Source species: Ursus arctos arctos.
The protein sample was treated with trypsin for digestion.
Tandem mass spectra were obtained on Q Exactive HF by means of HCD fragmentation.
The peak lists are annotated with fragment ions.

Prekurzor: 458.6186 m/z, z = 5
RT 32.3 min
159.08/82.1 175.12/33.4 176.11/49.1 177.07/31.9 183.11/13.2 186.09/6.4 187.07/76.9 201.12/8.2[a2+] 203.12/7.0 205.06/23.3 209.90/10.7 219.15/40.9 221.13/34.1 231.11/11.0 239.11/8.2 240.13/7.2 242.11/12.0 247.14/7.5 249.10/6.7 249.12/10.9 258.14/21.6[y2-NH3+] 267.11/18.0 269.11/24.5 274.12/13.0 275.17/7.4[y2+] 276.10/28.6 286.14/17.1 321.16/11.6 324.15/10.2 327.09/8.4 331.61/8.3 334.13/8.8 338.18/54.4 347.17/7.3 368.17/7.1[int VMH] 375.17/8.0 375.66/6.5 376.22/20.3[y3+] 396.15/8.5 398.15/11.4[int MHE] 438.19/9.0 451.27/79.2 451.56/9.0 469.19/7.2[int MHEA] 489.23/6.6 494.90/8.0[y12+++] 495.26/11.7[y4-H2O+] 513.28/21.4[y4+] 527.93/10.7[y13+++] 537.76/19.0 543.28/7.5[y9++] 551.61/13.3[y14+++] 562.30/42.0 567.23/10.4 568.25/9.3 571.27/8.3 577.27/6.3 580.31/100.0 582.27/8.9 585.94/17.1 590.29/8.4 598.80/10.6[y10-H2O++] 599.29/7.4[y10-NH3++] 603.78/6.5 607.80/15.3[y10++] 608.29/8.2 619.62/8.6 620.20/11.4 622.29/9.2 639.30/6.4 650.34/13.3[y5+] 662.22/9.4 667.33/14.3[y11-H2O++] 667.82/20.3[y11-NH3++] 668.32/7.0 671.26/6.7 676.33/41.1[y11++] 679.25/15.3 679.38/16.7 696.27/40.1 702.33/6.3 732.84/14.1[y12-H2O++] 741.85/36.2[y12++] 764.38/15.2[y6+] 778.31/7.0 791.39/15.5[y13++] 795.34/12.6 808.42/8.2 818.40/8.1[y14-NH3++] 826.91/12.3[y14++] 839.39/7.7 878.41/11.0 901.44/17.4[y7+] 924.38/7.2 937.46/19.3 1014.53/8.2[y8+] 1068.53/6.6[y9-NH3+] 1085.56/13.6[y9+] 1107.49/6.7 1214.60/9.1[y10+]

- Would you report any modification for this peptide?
  Yes: carbamidomethylation on C5.

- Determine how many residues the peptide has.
  The peptide has 19 residues.

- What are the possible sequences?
  EVFTC[+57.0215]AVMHEALHNHHTQK, 99%

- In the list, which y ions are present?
  y2, y3, y4, y5, y6, y7, y8, y9, y10, y11, y12, y13 and y14.

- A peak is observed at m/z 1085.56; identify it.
  The peak at m/z 1085.56 comes from y9+, that is, the last 9 residues (ALHNHHTQK), charge 1+.